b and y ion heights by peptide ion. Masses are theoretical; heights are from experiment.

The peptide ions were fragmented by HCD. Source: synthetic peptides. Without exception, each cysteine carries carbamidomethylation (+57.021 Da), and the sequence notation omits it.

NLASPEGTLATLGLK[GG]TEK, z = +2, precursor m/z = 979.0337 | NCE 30
147.11  5 <y1>
228.13  100 <b2>
276.16  5 <y2>
299.17  59 <b3>
377.20  12 <y3>
386.20  36 <b4>
619.34  14 <y4>
732.43  9 <y5>
786.44  93 <y14²⁺>
789.45  49 <y6>
829.95  41 <y15²⁺>
865.47  15 <y16²⁺>
902.53  23 <y7>
954.49  6 <b10>
1003.58  49 <y8>
1074.62  43 <y9>
1187.70  23 <y10>
1345.77  18 <y12>
1571.86  65 <y14>
1658.90  19 <y15>
1729.93  7 <y16>

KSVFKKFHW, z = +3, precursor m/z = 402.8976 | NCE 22
205.10  26 <y1>
309.16  13 <y4²⁺>
342.16  3 <y2>
446.75  13 <y6²⁺>
462.27  3 <b4>
489.22  10 <y3>
496.28  10 <y7²⁺>
501.80  42 <b8²⁺>
539.80  100 <y8²⁺>
590.37  6 <b5>
617.32  10 <y4>
892.48  3 <y6>

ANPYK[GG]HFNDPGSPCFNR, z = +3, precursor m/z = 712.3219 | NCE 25
175.12  1 <y1>
186.09  31 <b2>
283.14  1 <b3>
347.16  21 <y5²⁺>
390.68  4 <y6²⁺>
436.23  3 <y3>
467.71  51 <y8²⁺>
525.23  3 <y9²⁺>
543.76  2 <b8²⁺>
596.26  4 <y4>
601.27  12 <b9²⁺>
655.78  2 <y11²⁺>
678.31  3 <b11²⁺>
688.34  3 <b5>
693.31  51 <y5>
721.83  5 <b12²⁺>
724.31  9 <y12²⁺>
780.35  9 <y6>
825.40  2 <b6>
837.37  13 <y7>
845.38  13 <y13²⁺>
926.91  10 <y14²⁺>
934.42  59 <y8>
975.44  100 <y15²⁺>
1049.45  7 <y9>
1086.51  1 <b8>
1163.49  3 <y10>
1201.54  9 <b9>
1310.56  2 <y11>
1447.62  2 <y12>

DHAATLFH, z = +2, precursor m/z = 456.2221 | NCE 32
156.08  100 <y1>
253.09  73 <b2>
303.15  30 <y2>
324.13  26 <b3>
395.17  10 <b4>
398.71  9 <y7²⁺>
416.23  7 <y3>
496.22  8 <b5>
588.31  6 <y5>
609.30  8 <b6>
659.35  20 <y6>

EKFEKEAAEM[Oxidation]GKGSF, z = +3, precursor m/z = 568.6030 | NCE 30
166.09  50 <y1>
253.12  14 <y2>
258.14  12 <b2>
310.14  5 <y3>
321.65  8 <y6²⁺>
386.17  8 <y7²⁺>
396.20  1 <b6²⁺>
405.21  17 <b3>
421.69  10 <y8²⁺>
431.72  4 <b7²⁺>
438.23  8 <y4>
457.21  5 <y9²⁺>
467.24  4 <b8²⁺>
495.26  46 <y5>
531.76  5 <b9²⁺>
534.26  15 <b4>
585.78  31 <y11²⁺>
633.79  2 <b11²⁺>
642.29  48 <y6>
650.30  27 <y12²⁺>
662.35  2 <b5>
697.83  2 <b12²⁺>
723.83  100 <y13²⁺>
726.35  2 <b13²⁺>
769.86  6 <b14²⁺>
771.33  21 <y7>
787.88  2 <y14²⁺>
791.39  1 <b6>
842.37  13 <y8>
862.43  4 <b7>
913.41  8 <y9>
933.47  4 <b8>
1042.45  6 <y10>
1062.51  1 <b9>
1170.55  2 <y11>

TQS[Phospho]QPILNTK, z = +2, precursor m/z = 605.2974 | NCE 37
147.11  37 <y1>
230.11  53 <b2>
248.16  36 <y2>
343.22  9 <y6²⁺>
362.20  53 <y3>
475.29  63 <y4>
588.37  12 <y5>
685.42  100 <y6>

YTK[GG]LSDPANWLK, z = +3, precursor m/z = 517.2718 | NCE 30
147.11  13 <y1>
260.20  9 <y2>
265.12  11 <b2>
310.67  2 <b4²⁺>
364.71  100 <y6²⁺>
411.70  4 <b6²⁺>
422.22  3 <y7²⁺>
446.28  7 <y3>
460.23  2 <b7²⁺>
507.26  10 <b3>
560.32  26 <y4>
620.34  9 <b4>
631.36  31 <y5>
643.35  9 <y10²⁺>
693.87  4 <y11²⁺>
707.37  4 <b5>
728.41  77 <y6>
822.40  13 <b6>
843.44  7 <y7>
930.47  11 <y8>
1043.55  4 <y9>

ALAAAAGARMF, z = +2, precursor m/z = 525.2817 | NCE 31
166.09  4 <y1>
185.13  82 <b2>
256.17  74 <b3>
297.13  4 <y2>
326.67  3 <y6²⁺>
327.20  35 <b4>
362.18  5 <y7²⁺>
377.22  1 <b9²⁺>
397.70  1 <y8²⁺>
398.24  18 <b5>
433.22  2 <y9²⁺>
453.23  5 <y3>
469.28  4 <b6>
524.26  10 <y4>
526.30  2 <b7>
581.29  89 <y5>
652.32  100 <y6>
723.36  95 <y7>
753.44  5 <b9>
794.40  68 <y8>
865.43  88 <y9>
884.48  1 <b10>
978.52  1 <y10>

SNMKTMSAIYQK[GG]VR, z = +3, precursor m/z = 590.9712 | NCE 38
175.12  35 <y1>
202.08  20 <b2>
274.19  16 <y2>
322.70  2 <y4²⁺>
333.12  7 <b3>
404.23  4 <y5²⁺>
461.22  3 <b4>
516.33  46 <y3>
562.27  7 <b5>
644.38  71 <y4>
693.31  4 <b6>
780.34  7 <b7>
807.45  100 <y5>
851.38  14 <b8>
920.53  11 <y6>
964.46  2 <b9>
991.57  2 <y7>
1078.60  3 <y8>

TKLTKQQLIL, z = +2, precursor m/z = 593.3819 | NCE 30
132.10  30 <y1>
230.15  80 <b2>
245.19  39 <y2>
343.23  26 <b3>
414.75  10 <b7²⁺>
444.28  23 <b4>
471.29  100 <b8²⁺>
527.83  55 <b9²⁺>
542.86  7 <y9²⁺>
742.48  9 <y6>
828.49  18 <b7>
843.53  21 <y7>
941.58  49 <b8>
956.61  32 <y8>
1054.66  8 <b9>

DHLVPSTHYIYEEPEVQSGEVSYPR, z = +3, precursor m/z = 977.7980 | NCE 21
253.09  28 <b2>
272.17  26 <y2>
366.18  35 <b3>
435.24  13 <y3>
444.22  3 <b8²⁺>
465.25  61 <b4>
511.75  3 <y9²⁺>
522.27  14 <y4>
525.75  21 <b9²⁺>
561.28  4 <y10²⁺>
582.30  27 <b10²⁺>
621.34  11 <y5>
663.83  17 <b11²⁺>
674.33  84 <y12²⁺>
728.35  27 <b12²⁺>
738.85  7 <y13²⁺>
750.38  5 <y6>
792.87  100 <b13²⁺>
807.40  20 <y7>
841.40  5 <b14²⁺>
884.90  5 <y15²⁺>
887.44  3 <b8>
894.43  37 <y8>
905.92  32 <b15²⁺>
941.45  7 <y16²⁺>
955.45  37 <b16²⁺>
1019.48  28 <b17²⁺>
1022.49  35 <y9>
1050.50  4 <b9>
1063.00  14 <b18²⁺>
1091.51  5 <y18²⁺>
1121.56  12 <y10>
1156.03  9 <b20²⁺>
1163.58  9 <b10>
1205.56  11 <b21²⁺>
1234.07  74 <y21²⁺>
1249.08  10 <b22²⁺>
1250.60  6 <y11>
1283.61  17 <y22²⁺>
1326.65  3 <b11>
1330.61  11 <b23²⁺>
1340.15  14 <y23²⁺>
1347.65  58 <y12>
1455.69  6 <b12>
1476.70  11 <y13>
1584.73  27 <b13>
1605.74  5 <y14>
1768.80  7 <y15>

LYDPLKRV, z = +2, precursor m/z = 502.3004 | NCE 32
118.09  11 <y1>
274.19  3 <y2>
277.15  9 <b2>
306.71  27 <y5²⁺>
364.23  12 <y6²⁺>
392.18  8 <b3>
402.28  5 <y3>
445.76  11 <y7²⁺>
515.37  6 <y4>
612.42  100 <y5>
727.45  38 <y6>
890.51  17 <y7>

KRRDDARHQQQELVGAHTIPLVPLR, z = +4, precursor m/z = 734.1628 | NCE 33
175.12  10 <y1>
347.73  6 <y6²⁺>
385.26  7 <y3>
441.30  2 <b3>
449.75  1 <b7²⁺>
484.32  3 <y4>
516.93  3 <b12³⁺>
523.33  3 <y9²⁺>
554.62  4 <b13³⁺>
556.33  4 <b4>
597.41  4 <y5>
606.65  6 <b15³⁺>
630.33  7 <b16³⁺>
646.34  2 <b10²⁺>
671.36  7 <b5>
676.02  15 <b17³⁺>
694.46  100 <y6>
709.70  15 <b18³⁺>
710.37  7 <b11²⁺>
747.40  5 <b19³⁺>
755.10  3 <y20³⁺>
774.89  2 <b12²⁺>
793.44  2 <y21³⁺>
807.55  11 <y7>
817.44  2 <b21³⁺>
831.43  2 <b13²⁺>
880.97  3 <b14²⁺>
883.82  1 <y23³⁺>
908.59  12 <y8>
945.00  22 <b16²⁺>
1045.65  2 <y9>